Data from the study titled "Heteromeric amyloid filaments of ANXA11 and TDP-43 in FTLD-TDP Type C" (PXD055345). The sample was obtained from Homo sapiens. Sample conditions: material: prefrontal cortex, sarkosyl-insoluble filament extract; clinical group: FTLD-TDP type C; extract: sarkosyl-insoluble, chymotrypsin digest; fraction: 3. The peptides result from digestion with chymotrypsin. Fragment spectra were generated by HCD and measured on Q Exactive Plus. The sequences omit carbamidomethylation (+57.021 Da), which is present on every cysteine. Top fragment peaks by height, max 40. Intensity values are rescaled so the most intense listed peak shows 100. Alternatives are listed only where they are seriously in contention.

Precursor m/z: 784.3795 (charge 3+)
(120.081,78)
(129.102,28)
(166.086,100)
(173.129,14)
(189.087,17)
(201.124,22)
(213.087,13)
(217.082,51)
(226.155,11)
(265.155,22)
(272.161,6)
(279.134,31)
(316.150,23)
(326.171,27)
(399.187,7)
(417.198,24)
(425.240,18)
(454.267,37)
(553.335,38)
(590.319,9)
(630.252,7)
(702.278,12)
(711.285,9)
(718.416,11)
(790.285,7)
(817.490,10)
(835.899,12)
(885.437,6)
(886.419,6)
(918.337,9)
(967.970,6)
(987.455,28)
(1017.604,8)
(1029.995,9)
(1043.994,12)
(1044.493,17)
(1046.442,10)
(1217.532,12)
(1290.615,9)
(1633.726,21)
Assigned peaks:
ion	m/z
y1 +F	166.086
y2 +V	265.155
y5 +PDI	590.319
y6 +K	718.416
y7 +V	817.490
y9 +SL	1017.604
y16^2	967.970
b2 +SE	217.082
b3 +V	316.150
b4 +T	417.198
b9	1046.442
b12^2 +CQS	711.285
b14 +LV	1633.726
b17^2 +KPD	987.455
b18^2 +I	1043.994
b4-18	399.187
b12-18^2	702.278
a2	189.087
VT-28 internal	173.129
VT internal	201.124
PD internal	213.087
PK internal	226.155
PDI internal	326.171
PDIV internal	425.240
KPDI internal	454.267
PKCED internal	630.252
PKCEDC internal	790.285
immonium F	120.081
b18^2 isotope	1044.493
Hits:
#1 SEVTPKCEDCQSLVKPDIVF, very strong, 99%
Precursor mass error: -0.8 ppm
Intensity explained: 79%
Protein: NAD-dependent protein deacetylase sirtuin-2 (SIRT2, Q8IXJ6)
Measured neutral mass: 2350.117 Da